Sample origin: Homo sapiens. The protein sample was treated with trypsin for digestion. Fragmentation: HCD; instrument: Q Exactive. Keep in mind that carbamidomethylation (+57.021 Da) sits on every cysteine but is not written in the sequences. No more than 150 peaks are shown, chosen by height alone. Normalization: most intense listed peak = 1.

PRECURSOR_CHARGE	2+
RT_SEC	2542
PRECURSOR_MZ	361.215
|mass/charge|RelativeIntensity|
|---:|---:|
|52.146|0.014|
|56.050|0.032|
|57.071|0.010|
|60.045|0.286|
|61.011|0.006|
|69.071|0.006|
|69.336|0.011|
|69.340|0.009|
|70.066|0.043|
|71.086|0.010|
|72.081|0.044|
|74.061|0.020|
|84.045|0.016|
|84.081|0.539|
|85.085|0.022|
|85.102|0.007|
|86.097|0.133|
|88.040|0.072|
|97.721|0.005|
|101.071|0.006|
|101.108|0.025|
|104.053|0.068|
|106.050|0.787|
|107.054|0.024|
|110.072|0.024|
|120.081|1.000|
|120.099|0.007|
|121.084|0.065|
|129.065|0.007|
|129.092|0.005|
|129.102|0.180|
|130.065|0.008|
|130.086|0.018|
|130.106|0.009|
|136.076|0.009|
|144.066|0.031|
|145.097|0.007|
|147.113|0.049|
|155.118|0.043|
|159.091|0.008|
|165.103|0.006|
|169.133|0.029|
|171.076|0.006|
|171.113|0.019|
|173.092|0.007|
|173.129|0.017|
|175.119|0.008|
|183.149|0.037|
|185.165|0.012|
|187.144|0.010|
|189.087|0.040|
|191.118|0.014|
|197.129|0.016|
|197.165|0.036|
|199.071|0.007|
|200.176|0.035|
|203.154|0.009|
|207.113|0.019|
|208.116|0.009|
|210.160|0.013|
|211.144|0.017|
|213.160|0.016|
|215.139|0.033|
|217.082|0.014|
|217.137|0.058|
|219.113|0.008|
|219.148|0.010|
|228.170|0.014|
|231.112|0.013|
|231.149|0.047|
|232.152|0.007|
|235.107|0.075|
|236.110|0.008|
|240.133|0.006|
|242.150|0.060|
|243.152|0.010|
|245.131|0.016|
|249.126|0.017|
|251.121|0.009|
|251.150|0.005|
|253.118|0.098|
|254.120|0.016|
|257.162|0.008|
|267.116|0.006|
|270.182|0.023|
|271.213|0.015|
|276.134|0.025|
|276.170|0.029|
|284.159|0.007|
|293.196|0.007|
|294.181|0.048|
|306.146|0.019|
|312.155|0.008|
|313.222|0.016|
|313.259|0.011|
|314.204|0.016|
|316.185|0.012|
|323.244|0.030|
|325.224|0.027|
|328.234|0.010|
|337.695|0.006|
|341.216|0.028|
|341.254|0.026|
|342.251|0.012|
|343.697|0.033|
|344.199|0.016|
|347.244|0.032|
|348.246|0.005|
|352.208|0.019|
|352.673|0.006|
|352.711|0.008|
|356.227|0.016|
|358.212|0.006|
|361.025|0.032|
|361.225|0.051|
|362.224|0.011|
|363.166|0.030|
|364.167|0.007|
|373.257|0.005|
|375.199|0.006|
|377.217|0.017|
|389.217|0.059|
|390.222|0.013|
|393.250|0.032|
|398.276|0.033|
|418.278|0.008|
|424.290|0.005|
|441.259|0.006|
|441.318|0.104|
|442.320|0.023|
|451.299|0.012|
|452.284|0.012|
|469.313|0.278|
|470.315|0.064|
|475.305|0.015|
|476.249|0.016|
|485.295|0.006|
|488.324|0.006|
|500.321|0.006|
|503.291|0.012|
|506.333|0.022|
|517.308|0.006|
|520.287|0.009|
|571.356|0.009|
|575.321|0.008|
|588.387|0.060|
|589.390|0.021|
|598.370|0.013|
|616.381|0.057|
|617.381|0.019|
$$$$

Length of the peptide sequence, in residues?
7 residues long.

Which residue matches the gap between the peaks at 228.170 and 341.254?
Spacing 113.084 -> leucine or isoleucine (L/I), residue mass 113.084.

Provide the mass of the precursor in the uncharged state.
It is 720.415 Da, since (m/z − 1.00728) × 2 gives that value.

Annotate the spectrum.
106.05: y1; 253.12: y2; 228.17: b2; 341.25: b3; 398.28: b4; 469.31: b5; 616.38: b6; 88.04: y1-H2O; 235.11: y2-H2O; 306.15: y3-H2O; 363.17: y4-H2O; 476.25: y5-H2O; 575.32: y6-H2O; 210.16: b2-H2O; 211.14: b2-NH3; 323.24: b3-H2O; 451.30: b5-H2O; 452.28: b5-NH3; 598.37: b6-H2O; 101.11: a1; 200.18: a2; 313.26: a3; 441.32: a5; 588.39: a6; 352.21: precursor-H2O++; 101.07: int GA-CO; 129.07: int GA; 171.11: int LG; 185.17: int VL-CO; 191.12: int AF-CO; 213.16: int VL; 219.11: int AF; 242.15: int LGA; 270.18: int VLG; 276.13: int GAF; 341.22: int VLGA; 389.22: int LGAF; 60.05: imm(S); 72.08: imm(V); 84.08: imm(K-NH3); 86.10: imm(L/I); 120.08: imm(F); 85.09: imm(K-NH3) M+1; 107.05: y1 M+1; 121.08: imm(F) M+1; 236.11: y2-H2O M+1; 243.15: int LGA M+1; 254.12: y2 M+1; 352.71: precursor-H2O++ M+1; 364.17: y4-H2O M+1; 390.22: int LGAF M+1; 442.32: a5 M+1; 470.32: b5 M+1; 589.39: a6 M+1; 617.38: b6 M+1

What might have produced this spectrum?
KVLGAFS
Confidence in the match: 95%
Close rivals: none found

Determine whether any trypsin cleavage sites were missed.
1 missed, following K1.

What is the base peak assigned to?
At m/z 120.081 the ion is imm(F), which denotes the immonium ion of phenylalanine.

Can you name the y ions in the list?
y1 and y2.